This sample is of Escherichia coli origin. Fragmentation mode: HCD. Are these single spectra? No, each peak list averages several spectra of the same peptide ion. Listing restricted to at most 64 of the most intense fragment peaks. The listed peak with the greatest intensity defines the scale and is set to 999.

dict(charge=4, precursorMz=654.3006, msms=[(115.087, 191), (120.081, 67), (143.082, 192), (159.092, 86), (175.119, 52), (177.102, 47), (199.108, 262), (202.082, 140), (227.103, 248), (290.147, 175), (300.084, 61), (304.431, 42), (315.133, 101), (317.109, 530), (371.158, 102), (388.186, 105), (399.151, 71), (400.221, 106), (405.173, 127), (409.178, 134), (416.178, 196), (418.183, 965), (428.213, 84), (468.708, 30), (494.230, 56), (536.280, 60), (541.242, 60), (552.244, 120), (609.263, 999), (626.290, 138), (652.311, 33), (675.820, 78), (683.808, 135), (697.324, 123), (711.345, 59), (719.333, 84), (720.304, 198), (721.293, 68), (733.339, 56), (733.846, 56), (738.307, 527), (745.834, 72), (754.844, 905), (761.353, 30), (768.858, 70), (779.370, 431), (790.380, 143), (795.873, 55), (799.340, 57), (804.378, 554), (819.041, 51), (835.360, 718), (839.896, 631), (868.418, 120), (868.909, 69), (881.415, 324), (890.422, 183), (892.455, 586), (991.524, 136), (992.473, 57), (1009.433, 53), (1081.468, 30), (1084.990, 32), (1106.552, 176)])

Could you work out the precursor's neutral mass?
2613.173 Da = 4 × (m/z − 1.00728).

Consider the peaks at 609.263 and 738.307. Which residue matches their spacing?
The separation is 129.044, consistent with glutamate (E) at residue mass 129.043.

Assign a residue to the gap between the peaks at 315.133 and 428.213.
The distance between the peaks is 113.080, which fits the residue mass of leucine or isoleucine (L/I), 113.084.

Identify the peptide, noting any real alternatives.
AADGLWEEHRVEDVATPEGFDRD - 99%

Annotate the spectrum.
115.087: a2, 120.081: immonium F, 143.082: b2, 159.092: immonium W, 199.108: internal TP, 227.103: internal PE, 290.147: y2, 315.133: b4, 400.221: a5, 405.173: y3, 409.178: y7-18^2+, 418.183: y7^2+, 428.213: b5, 468.708: y8^2+, 552.244: y4, 609.263: y5, 697.324: b12^2+, 720.304: y6-18, 738.307: y6, 745.834: b13-18^2+, 754.844: b13^2+, 795.873: b14-17^2+, 804.378: b14^2+, 835.360: y7, 839.896: b15^2+, 881.415: b16-18^2+, 890.422: b16^2+, 1009.433: b9, 1084.990: y18-18^2+

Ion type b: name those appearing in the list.
b2, b4, b5, b9, b12, b13, b14, b15 and b16.